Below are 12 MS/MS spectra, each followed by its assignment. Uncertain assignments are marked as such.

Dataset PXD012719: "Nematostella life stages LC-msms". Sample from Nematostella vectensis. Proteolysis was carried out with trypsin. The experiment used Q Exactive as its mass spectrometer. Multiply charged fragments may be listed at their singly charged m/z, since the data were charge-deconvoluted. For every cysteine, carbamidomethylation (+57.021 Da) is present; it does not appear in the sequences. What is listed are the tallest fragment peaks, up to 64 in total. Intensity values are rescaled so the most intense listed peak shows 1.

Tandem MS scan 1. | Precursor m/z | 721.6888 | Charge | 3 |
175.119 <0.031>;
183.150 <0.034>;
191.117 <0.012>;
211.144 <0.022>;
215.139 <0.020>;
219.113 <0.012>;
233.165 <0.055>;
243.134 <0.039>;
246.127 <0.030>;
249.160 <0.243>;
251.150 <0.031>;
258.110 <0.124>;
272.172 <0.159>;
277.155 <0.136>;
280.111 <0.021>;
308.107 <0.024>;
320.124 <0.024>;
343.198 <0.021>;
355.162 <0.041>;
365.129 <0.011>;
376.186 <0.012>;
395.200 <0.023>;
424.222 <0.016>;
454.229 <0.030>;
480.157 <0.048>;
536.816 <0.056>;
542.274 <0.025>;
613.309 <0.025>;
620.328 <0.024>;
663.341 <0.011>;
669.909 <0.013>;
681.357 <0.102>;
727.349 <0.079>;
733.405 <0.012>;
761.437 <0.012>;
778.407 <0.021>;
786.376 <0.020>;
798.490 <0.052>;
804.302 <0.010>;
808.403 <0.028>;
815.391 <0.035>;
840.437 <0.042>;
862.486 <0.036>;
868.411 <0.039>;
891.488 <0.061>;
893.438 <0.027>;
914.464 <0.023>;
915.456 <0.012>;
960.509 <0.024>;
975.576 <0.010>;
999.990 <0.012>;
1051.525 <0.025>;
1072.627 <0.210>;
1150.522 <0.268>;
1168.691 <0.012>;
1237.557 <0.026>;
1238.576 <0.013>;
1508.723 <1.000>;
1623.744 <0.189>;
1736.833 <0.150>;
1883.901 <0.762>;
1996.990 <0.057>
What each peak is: 620.33: y6, 733.41: y7 +L, 893.44: y8 +C, 1150.52: y10 +PC, 219.11: b2 +FA, 815.39: b7, 914.46: b8 +V, 999.99: y18-NH3^2, 191.12: a2
Proposed peptide: FAELPEQVVPCCLTGDISK
Confidence: 90%
Chemical formula: C94H151N23O31S2
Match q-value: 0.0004

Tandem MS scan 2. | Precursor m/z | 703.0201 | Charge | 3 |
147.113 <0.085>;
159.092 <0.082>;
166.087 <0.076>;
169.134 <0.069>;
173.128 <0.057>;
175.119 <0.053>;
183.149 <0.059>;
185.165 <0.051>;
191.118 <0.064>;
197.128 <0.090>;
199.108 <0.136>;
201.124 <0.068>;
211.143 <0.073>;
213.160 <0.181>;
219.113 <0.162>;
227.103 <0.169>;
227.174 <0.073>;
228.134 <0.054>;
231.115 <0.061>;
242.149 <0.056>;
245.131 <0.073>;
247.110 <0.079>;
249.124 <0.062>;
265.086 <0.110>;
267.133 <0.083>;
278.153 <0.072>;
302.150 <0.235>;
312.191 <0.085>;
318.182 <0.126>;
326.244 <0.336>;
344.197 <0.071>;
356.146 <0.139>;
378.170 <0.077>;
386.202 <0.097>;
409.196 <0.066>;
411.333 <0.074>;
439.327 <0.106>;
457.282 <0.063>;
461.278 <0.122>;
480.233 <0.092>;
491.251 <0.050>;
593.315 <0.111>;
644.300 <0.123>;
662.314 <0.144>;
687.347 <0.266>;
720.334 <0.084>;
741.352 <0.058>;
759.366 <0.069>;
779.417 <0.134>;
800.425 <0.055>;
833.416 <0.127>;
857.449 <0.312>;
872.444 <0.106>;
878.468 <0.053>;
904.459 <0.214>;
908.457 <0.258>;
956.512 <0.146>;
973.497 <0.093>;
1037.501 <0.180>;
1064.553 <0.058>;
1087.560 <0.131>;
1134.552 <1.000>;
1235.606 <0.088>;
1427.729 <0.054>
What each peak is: 147.11: y1 +K, 278.15: y2 +M, 409.20: y3 +M, 480.23: y4 +A, 593.32: y5 +L, 779.42: y7 +SV, 908.46: y8 +E, 1037.50: y9 +E, 1134.55: y10 +P, 1235.61: y11 +T, 662.31: b6, 759.37: b7 +P, 872.44: b8 +L, 973.50: b9 +T, 1427.73: y13-H2O, 644.30: b6-H2O, 741.35: b7-H2O, 249.12: a2, 312.19: PLT internal, 356.15: PEE internal, 386.20: KDAA internal
Proposed peptide: EFKDAAPLTPEESVLAMMK
Confidence: 99%
Chemical formula: C93H151N21O30S2
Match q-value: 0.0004

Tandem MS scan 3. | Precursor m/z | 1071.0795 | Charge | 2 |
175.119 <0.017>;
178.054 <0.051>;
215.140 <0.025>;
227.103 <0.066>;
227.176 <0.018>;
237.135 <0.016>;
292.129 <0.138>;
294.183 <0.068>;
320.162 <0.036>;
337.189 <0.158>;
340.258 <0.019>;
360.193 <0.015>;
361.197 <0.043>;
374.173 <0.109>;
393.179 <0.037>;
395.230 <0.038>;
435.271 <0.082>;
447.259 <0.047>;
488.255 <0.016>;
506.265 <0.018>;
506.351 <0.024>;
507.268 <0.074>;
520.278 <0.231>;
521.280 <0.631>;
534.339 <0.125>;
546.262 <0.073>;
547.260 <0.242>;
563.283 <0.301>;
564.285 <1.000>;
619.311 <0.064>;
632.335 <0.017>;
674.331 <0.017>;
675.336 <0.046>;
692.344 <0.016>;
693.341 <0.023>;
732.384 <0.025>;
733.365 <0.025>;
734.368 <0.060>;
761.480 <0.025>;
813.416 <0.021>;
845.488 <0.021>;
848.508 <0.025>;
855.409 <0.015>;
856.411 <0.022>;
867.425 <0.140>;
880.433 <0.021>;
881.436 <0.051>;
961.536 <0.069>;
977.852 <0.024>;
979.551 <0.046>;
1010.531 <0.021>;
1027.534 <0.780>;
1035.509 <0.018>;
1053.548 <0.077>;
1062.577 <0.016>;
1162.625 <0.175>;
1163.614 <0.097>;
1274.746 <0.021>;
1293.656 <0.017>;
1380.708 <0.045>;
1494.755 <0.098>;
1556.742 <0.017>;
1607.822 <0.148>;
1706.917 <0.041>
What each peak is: 175.12: y1 +R, 867.43: y7, 1162.63: y10 +PVV, 1293.66: y11 +M, 1380.71: y12 +S, 1494.76: y13 +N, 1607.82: y14 +L, 1706.92: y15 +V, 435.27: b4, 534.34: b5 +V, 761.48: b7 +LN, 848.51: b8 +S, 979.55: b9 +M, 1274.75: b12 +PVV, 961.54: b9-H2O, 506.35: a5, 1062.58: p-NH3^2
Proposed peptide: LALHVLNSMPVVPEHVETR
Confidence: 90%
Chemical formula: C95H157N27O27S
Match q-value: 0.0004

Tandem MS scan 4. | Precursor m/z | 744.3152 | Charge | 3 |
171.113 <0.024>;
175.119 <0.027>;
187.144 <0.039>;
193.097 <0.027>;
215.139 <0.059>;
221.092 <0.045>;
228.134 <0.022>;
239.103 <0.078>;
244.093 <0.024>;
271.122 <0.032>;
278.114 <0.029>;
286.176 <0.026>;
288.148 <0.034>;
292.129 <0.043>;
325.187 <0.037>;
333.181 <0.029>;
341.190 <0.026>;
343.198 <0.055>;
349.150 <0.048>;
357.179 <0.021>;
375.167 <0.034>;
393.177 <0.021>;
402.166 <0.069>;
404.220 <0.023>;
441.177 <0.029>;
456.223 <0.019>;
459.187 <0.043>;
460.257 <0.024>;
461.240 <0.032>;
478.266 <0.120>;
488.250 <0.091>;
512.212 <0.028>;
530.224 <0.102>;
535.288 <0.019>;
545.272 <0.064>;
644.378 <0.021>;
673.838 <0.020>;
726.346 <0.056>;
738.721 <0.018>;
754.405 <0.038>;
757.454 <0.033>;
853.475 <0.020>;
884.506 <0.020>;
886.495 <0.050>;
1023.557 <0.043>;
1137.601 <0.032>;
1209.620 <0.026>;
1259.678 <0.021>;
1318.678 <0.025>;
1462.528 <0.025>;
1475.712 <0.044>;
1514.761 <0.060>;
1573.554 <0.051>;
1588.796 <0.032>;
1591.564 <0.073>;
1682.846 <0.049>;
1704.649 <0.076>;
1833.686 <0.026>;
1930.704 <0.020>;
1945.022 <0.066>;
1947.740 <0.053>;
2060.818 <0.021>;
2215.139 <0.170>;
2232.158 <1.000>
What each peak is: 341.19: y3 +GHK, 456.22: y4 +D, 1462.53: y12, 1591.56: y13 +E, 1704.65: y14 +I, 1833.69: y15 +E, 2060.82: y17 +LN, 171.11: b2 +GI, 1947.74: b17, 1573.55: y13-H2O, 1930.70: b17-NH3
Proposed peptide: GILNEIEDDCNSHYDDGHK
Confidence: 90%
Chemical formula: C91H135N27O37S
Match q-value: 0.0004

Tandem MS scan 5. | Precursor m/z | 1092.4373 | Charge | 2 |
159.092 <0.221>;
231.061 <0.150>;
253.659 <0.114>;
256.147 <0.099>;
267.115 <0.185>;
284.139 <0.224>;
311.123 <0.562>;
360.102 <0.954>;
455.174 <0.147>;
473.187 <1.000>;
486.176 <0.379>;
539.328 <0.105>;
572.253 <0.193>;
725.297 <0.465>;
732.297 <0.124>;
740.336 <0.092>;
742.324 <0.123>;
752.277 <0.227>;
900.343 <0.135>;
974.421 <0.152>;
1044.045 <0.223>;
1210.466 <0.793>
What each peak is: 311.12: y2 +YE, 725.30: y5 +PWM, 1210.47: y9, 231.06: b2 +DD, 360.10: b3 +E, 473.19: b4 +L, 572.25: b5 +V, 974.42: b8 +DWT, 455.17: b4-H2O, 284.14: PW internal, 486.18: PCNN internal, 159.09: imm(W)
Proposed peptide: DDELVDWTPCNNPWMYE
Confidence: 90%
Chemical formula: C96H130N22O33S2
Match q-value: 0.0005

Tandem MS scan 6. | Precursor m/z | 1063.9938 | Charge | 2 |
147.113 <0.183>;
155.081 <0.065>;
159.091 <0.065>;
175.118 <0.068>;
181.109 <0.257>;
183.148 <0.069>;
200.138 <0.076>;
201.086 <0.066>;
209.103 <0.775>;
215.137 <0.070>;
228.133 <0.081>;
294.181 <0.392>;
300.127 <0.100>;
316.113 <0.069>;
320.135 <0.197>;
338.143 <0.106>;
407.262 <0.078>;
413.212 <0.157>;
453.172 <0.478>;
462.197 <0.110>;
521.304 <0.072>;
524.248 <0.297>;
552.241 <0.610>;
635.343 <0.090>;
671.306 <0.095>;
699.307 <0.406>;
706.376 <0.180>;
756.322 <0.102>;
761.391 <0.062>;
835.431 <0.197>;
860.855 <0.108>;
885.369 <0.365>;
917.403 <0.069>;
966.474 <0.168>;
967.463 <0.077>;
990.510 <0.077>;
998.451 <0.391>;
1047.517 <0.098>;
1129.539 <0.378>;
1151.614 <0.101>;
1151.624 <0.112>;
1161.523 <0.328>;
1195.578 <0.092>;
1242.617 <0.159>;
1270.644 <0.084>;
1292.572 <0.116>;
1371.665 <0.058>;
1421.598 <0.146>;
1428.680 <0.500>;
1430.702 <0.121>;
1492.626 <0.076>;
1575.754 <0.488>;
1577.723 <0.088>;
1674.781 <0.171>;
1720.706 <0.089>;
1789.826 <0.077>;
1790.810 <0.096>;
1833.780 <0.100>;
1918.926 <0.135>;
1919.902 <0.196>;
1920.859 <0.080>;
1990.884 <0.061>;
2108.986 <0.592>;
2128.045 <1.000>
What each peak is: 147.11: y1 +K, 294.18: y2 +F, 407.26: y3 +I, 521.30: y4 +N, 635.34: y5 +N, 706.38: y6 +A, 835.43: y7 +E, 966.47: y8 +M, 1129.54: y9 +Y, 1242.62: y10 +L, 1371.67: y11 +E, 1428.68: y12 +G, 1575.75: y13 +F, 1789.83: y15 +DV, 1918.93: y16 +E, 209.10: b2 +HA, 338.14: b3 +E, 453.17: b4 +D, 552.24: b5 +V, 699.31: b6 +F, 756.32: b7 +G, 885.37: b8 +E, 998.45: b9 +L, 1161.52: b10 +Y, 1292.57: b11 +M, 1421.60: b12 +E, 1492.63: b13 +A, 1720.71: b15 +NN, 860.86: b15^2, 1833.78: b16 +I, 917.40: b16^2, 320.14: b3-H2O, 181.11: a2, 524.25: a5, 200.14: NI-CO internal, 201.09: AE internal, 228.13: NI internal, 300.13: ANN internal, 316.11: AED internal, 413.21: ANNI internal
Proposed peptide: HAEDVFGELYMEANNIFK
Confidence: 99%
Chemical formula: C96H139N23O30S
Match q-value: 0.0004

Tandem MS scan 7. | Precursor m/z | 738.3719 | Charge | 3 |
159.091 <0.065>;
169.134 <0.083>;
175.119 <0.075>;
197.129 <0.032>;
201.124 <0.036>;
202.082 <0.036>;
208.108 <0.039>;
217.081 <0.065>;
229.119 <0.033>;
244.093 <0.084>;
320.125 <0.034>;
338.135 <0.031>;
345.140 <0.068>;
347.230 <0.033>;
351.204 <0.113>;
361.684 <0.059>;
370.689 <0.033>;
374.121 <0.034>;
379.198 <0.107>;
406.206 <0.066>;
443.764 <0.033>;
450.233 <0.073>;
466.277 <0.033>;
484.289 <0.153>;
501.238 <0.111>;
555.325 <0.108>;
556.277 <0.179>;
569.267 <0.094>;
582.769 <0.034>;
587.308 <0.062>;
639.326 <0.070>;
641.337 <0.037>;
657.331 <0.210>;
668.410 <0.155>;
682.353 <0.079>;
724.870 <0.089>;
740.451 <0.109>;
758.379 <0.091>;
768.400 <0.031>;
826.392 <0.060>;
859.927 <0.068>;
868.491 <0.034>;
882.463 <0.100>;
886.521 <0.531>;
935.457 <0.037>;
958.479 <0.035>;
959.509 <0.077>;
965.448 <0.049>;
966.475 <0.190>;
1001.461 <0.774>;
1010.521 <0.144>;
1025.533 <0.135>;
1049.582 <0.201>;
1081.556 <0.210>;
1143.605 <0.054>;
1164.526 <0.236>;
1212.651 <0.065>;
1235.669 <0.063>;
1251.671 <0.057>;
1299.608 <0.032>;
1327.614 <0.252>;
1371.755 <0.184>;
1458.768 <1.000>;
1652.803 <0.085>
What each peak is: 347.23: y3 +TVK, 484.29: y4 +H, 555.33: y5 +A, 668.41: y6 +L, 886.52: y8 +FA, 443.76: y8^2, 1049.58: y9 +Y, 1212.65: y10 +Y, 556.28: b5, 657.33: b6 +T, 758.38: b7 +T, 1001.46: b9 +QD, 501.24: b9^2, 1164.53: b10 +Y, 582.77: b10^2, 1327.61: b11 +Y, 466.28: y4-H2O, 868.49: y8-H2O, 639.33: b6-H2O, 370.69: b7-H2O^2, 1299.61: a11, 201.12: TV internal, 244.09: QD internal, 345.14: TQD internal
Proposed peptide: DRNVATTQDYYFALAHTVK
Confidence: 99%
Chemical formula: C99H149N27O31
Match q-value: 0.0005

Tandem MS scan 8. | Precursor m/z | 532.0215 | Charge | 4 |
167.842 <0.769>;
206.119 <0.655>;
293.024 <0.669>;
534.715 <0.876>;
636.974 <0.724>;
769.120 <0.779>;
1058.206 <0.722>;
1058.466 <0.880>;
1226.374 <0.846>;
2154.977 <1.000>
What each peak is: 206.12: y3^2 +TYK, 1058.47: b9
Proposed peptide: HLMGRYGNEIMLLDATYK
Confidence: 60%

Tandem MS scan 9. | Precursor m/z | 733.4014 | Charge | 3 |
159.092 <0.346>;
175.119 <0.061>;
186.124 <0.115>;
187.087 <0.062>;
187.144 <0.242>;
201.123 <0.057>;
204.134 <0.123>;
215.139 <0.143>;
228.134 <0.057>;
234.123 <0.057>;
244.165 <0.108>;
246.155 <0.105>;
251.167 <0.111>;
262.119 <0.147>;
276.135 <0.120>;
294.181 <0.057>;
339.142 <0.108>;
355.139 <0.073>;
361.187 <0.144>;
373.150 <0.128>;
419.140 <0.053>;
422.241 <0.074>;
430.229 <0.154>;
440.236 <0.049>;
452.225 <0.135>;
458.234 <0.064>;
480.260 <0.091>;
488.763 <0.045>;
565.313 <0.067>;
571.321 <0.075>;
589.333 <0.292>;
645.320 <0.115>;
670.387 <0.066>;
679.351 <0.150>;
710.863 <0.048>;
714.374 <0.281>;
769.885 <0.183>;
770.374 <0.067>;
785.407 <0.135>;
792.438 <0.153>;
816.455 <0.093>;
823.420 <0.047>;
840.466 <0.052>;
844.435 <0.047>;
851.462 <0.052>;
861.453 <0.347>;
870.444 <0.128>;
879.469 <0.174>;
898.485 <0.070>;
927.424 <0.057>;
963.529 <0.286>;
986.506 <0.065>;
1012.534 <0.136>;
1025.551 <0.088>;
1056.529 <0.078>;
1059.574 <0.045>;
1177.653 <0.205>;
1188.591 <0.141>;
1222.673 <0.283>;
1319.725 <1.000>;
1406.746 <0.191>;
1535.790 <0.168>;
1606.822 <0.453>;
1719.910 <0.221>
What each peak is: 294.18: y2 +FK, 480.26: y3 +W, 714.37: y5 +PH, 785.41: y6 +A, 898.49: y7 +L, 1012.53: y8 +N, 1222.67: y10 +PL, 1319.73: y11 +P, 1406.75: y12 +S, 339.14: b3 +NSH, 452.23: b4 +I, 565.31: b5 +L, 679.35: b6 +N, 792.44: b7 +L, 879.47: b8 +S, 440.24: b8^2, 488.76: b9^2 +P, 861.45: b8-H2O, 851.46: b16-NH3^2, 201.12: LS internal, 228.13: LN internal, 422.24: PPLN internal, 159.09: imm(W)
Proposed peptide: NSHILNLSPPLNLAPHWFK
Confidence: 99%
Chemical formula: C104H156N28O25
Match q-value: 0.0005

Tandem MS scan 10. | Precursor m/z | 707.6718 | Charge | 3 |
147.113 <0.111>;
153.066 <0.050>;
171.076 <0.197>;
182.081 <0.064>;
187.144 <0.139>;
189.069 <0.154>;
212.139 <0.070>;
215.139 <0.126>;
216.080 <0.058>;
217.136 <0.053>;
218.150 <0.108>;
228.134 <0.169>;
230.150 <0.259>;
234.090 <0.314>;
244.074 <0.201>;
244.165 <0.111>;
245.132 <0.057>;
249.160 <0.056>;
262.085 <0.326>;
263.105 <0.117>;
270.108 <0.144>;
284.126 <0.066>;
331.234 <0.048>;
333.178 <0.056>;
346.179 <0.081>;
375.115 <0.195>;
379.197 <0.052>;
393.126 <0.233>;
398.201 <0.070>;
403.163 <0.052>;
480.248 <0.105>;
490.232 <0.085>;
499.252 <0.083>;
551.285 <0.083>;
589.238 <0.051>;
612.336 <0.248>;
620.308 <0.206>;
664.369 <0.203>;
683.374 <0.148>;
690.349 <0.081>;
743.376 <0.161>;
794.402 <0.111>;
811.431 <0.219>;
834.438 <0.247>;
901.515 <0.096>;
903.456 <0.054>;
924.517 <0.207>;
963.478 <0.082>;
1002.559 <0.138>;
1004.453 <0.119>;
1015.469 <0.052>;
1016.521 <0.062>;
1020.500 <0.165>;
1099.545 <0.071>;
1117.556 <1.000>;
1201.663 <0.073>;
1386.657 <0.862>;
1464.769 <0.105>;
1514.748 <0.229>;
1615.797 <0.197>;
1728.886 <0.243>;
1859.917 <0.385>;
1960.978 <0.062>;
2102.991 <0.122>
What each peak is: 147.11: y1 +K, 218.15: y2 +A, 331.23: y3 +I, 620.31: y5 +CE, 834.44: y7 +TI, 963.48: y8 +E, 1020.50: y9 +G, 1117.56: y10 +P, 1386.66: y13 +PGD, 1514.75: y14 +K, 1615.80: y15 +T, 1728.89: y16 +L, 1859.92: y17 +M, 1960.98: y18 +T, 262.09: b2 +CT, 393.13: b3 +M, 1004.45: b9, 1099.55: y10-H2O, 244.07: b2-H2O, 375.12: b3-H2O, 234.09: a2, 187.14: LT-CO internal, 212.14: TK-H2O internal, 215.14: LT internal, 217.14: ML-CO internal, 230.15: TK internal, 245.13: ML internal, 270.11: PGD internal, 284.13: PGE internal, 346.18: TML internal, 398.20: KPGD internal, 403.16: ICE internal
Proposed peptide: CTMLTKPGDPGETICEIAK
Confidence: 99%
Chemical formula: C88H149N23O31S3
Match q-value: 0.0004

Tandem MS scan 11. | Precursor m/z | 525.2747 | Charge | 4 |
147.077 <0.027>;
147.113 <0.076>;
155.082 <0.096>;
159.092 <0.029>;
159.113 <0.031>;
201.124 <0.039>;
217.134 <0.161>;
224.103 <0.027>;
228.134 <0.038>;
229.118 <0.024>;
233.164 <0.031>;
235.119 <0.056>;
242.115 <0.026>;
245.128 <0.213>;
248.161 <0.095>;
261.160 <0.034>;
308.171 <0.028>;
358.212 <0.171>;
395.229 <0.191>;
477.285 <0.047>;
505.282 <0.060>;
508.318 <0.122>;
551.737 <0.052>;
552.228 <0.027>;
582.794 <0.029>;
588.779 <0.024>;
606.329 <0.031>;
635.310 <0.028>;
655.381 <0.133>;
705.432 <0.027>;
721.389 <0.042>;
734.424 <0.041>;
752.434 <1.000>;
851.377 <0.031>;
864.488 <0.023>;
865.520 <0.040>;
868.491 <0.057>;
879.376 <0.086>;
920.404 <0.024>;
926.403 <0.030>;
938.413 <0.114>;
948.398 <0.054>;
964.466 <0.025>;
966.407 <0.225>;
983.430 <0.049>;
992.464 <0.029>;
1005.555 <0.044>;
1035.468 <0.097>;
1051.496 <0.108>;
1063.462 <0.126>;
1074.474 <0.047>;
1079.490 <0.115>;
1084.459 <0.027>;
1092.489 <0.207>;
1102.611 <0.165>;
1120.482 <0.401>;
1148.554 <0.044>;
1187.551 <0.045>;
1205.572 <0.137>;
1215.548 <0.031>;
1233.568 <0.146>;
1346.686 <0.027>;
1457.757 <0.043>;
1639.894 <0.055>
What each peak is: 147.11: y1 +K, 248.16: y2 +T, 395.23: y3 +F, 508.32: y4 +I, 655.38: y5 +F, 752.43: y6 +P, 865.52: y7 +I, 155.08: b2 +GP, 242.12: b3 +S, 926.40: b9, 983.43: b10 +G, 1120.48: b11 +H, 1233.57: b12 +L, 734.42: y6-H2O, 224.10: b3-H2O, 551.74: b11-H2O^2, 1215.55: b12-H2O, 1092.49: a11, 1205.57: a12, 217.13: PF-CO internal, 233.16: FI-CO internal, 245.13: PF internal, 261.16: FI internal, 308.17: HLG internal, 358.21: IPF internal, 505.28: PFIF internal, 606.33: PFIFT internal
Proposed peptide: GPSSESMHLGHLIPFIFTK
Confidence: 99%
Chemical formula: C97H148N24O26S
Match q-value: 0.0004

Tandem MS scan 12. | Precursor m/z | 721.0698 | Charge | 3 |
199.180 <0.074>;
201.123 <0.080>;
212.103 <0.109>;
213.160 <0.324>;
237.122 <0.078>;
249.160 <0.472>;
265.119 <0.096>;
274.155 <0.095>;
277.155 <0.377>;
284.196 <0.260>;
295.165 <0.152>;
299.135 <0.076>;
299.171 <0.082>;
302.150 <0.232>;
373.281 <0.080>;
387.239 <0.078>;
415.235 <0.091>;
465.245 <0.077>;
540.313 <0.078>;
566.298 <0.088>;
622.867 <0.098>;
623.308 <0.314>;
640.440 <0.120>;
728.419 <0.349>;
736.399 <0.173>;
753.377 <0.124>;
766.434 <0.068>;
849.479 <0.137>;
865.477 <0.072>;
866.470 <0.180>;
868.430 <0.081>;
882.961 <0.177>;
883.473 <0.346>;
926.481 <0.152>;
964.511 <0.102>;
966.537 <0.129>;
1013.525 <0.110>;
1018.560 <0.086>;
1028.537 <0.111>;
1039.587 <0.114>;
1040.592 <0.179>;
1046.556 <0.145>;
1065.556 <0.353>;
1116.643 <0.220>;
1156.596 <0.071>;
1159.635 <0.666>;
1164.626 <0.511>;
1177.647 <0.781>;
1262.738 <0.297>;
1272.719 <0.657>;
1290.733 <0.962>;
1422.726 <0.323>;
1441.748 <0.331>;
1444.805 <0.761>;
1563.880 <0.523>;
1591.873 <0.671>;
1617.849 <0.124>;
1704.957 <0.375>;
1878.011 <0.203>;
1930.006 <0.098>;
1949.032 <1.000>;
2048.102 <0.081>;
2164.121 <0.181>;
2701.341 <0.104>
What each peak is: 373.28: y3 +LIK, 640.44: y6 +PAV, 1116.64: y11, 622.87: y12^2 +K, 1617.85: y15 +DEE, 882.96: y16^2 +F, 1878.01: y17 +L, 1949.03: y18 +A, 2048.10: y19 +V, 213.16: b2 +LV, 284.20: b3 +A, 1028.54: b9-NH3
Proposed peptide: LVALFDEEKGSAFNPAVLIK
Confidence: 90%
Chemical formula: C101H161N23O29
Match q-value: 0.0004